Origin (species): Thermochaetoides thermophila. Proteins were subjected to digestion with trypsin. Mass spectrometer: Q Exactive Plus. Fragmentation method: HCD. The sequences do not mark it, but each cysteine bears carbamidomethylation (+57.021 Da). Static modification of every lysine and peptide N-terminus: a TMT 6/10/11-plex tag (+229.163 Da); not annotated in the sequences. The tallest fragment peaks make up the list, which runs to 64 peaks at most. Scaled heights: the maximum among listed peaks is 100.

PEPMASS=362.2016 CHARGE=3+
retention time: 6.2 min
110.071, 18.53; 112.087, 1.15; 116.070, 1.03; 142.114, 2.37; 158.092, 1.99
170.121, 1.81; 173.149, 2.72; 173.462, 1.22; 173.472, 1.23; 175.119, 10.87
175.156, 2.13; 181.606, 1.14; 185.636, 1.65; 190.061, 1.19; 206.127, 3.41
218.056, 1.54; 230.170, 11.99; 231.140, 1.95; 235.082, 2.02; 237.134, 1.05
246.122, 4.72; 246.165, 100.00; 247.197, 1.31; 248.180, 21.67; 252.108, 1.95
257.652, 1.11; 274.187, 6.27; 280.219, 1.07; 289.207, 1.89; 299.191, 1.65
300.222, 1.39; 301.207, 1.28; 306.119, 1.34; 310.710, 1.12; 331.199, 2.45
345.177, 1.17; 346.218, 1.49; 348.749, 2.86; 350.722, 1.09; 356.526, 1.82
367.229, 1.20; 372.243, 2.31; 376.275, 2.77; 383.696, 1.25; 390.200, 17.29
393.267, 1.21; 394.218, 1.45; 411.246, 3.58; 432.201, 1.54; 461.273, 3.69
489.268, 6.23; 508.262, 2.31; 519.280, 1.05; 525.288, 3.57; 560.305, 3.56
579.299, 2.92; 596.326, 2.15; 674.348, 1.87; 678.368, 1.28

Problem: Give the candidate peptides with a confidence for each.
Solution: CVANHVR
Confidence: very strong, 99%

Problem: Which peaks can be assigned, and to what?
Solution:
m/z 110.071: imm H
m/z 112.087: imm R-NH3
m/z 158.092: y1-NH3
m/z 175.119: y1
m/z 206.127: y3²⁺
m/z 230.170: intact tag
m/z 274.187: y2
m/z 356.526: precursor-NH3³⁺
m/z 390.200: b1
m/z 394.218: y3-NH3
m/z 411.246: y3
m/z 461.273: a2
m/z 489.268: b2
m/z 508.262: y4-NH3
m/z 525.288: y4
m/z 560.305: b3
m/z 579.299: y5-NH3
m/z 596.326: y5
m/z 674.348: b4
m/z 678.368: y6-NH3

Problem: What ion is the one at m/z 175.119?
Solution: m/z 175.119 represents y1, namely the last residue (R), charge 1+.

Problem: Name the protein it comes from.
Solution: Peptidase S33 tripeptidyl aminopeptidase-like C-terminal domain-containing protein (CTHT_0019240, G0S310, Chaetomium thermophilum), residues 506 to 512.

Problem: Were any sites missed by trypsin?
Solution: No.